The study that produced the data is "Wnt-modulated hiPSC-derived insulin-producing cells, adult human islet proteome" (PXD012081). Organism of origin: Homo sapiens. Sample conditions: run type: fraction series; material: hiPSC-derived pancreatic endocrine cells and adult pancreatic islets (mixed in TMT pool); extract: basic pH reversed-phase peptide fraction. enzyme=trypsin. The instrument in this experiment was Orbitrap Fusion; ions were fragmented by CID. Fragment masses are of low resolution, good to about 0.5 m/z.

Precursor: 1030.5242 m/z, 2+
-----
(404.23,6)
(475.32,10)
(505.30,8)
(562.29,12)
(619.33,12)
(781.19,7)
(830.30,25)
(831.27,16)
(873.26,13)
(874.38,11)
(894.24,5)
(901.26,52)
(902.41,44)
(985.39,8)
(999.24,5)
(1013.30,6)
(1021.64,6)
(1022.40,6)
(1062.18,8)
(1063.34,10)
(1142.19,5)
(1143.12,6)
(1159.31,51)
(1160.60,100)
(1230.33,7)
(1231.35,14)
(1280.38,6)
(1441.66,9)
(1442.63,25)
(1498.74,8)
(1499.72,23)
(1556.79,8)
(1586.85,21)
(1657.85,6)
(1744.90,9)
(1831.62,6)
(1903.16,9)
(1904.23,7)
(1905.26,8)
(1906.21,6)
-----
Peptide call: (tmt)-SSASGPNAPPALFELC(cam)GR
Estimated confidence: 0.99
Other candidates: none in contention
PTMs: a TMT 6/10/11-plex tag on the N-terminus and carbamidomethylation on C16
Matched intensity: 40%
Cleavages seen: 9 of 17
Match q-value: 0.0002
Species: Homo sapiens
Residues the ladder does not order: S1-S2, P6-N7, P9-A11, F13-E14, L15-R18
Interpreted peaks: b2 = 404.23; b3 = 475.32; y4 = 505.30; b4 = 562.29; b5 = 619.33; y6 = 781.19; b7 = 830.30; b7 M+1 = 831.27; a8 = 873.26; y7 = 894.24; b8 = 901.26; prec-H2O++ = 1021.64; y10 = 1159.31; y13 = 1441.66; y14 = 1498.74